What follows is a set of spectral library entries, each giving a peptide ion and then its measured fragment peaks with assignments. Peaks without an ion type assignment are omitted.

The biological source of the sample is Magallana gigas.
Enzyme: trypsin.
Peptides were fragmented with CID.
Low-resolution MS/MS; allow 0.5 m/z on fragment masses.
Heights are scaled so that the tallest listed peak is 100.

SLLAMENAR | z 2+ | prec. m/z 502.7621
173.11 ... 20 = a2, 175.16 ... 4 = y1, 201.14 ... 24 = b2, 246.20 ... 4 = y2, 314.24 ... 21 = b3,
357.27 ... 5 = a4, 360.27 ... 17 = y3, 385.22 ... 30 = b4, 402.76 ... 64 = y7++, 489.36 ... 48 = y4,
490.31 ... 3 = y4 M+1, 494.07 ... 18 = prec-H2O++, 516.27 ... 11 = b5, 517.39 ... 2 = b5 M+1, 620.37 ... 93 = y5,
645.28 ... 7 = b6, 691.42 ... 100 = y6, 692.44 ... 2 = y6 M+1, 742.41 ... 2 = b7-NH3, 759.37 ... 3 = b7,
804.47 ... 83 = y7, 805.47 ... 1 = y7 M+1, 813.34 ... 3 = b8-NH3, 830.45 ... 4 = b8
How sure: confident

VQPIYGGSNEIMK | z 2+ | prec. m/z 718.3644
228.15 ... 5 = b2, 596.29 ... 11 = y11-H2O++ or y11-NH3++, 601.34 ... 6 = b5, 604.99 ... 100 = y11++, 658.34 ... 2 = b6,
668.91 ... 2 = y12++, 778.46 ... 4 = y7, 835.46 ... 12 = y8, 998.50 ... 11 = y9, 1045.53 ... 2 = b10,
1158.62 ... 2 = b11, 1208.61 ... 77 = y11, 1209.60 ... 8 = y11 M+1, 1289.54 ... 3 = b12
How sure: confident

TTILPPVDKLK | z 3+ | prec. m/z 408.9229
175.14 ... 3 = a2, 203.13 ... 7 = b2, 388.33 ... 100 = y3, 389.97 ... 3 = y7-H2O++, 398.91 ... 12 = y7++,
455.35 ... 11 = y8++, 503.36 ... 2 = y4, 511.86 ... 47 = y9++, 562.46 ... 2 = y10++, 796.57 ... 2 = y7
How sure: confident

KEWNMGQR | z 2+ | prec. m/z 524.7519
175.22 ... 5 = y1, 240.19 ... 13 = b2-H2O, 258.10 ... 4 = b2, 360.28 ... 21 = y3, 361.22 ... 2 = y3 M+1,
427.38 ... 3 = b3-NH3, 444.36 ... 4 = b3, 541.25 ... 6 = b4-NH3, 605.39 ... 21 = y5, 606.35 ... 4 = y5 M+1,
672.31 ... 5 = b5-NH3, 689.35 ... 4 = b5, 791.46 ... 89 = y6, 792.46 ... 30 = y6 M+1, 874.35 ... 4 = b7,
875.53 ... 2 = b7 M+1, 902.59 ... 6 = y7-H2O, 920.48 ... 100 = y7, 921.51 ... 37 = y7 M+1
How sure: confident

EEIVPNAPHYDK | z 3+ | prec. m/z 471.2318
147.05 ... 6 = y1, 262.25 ... 9 = y2, 407.28 ... 9 = y3-H2O, 425.25 ... 42 = y3, 426.45 ... 3 = y3 M+1,
453.26 ... 64 = b4-H2O, 520.77 ... 19 = y9++, 562.39 ... 10 = y4, 577.46 ... 8 = y10++, 659.41 ... 100 = y5,
660.32 ... 17 = y5 M+1, 730.44 ... 64 = y6, 731.56 ... 15 = y6 M+1, 844.44 ... 32 = y7, 845.53 ... 9 = y7 M+1
How sure: confident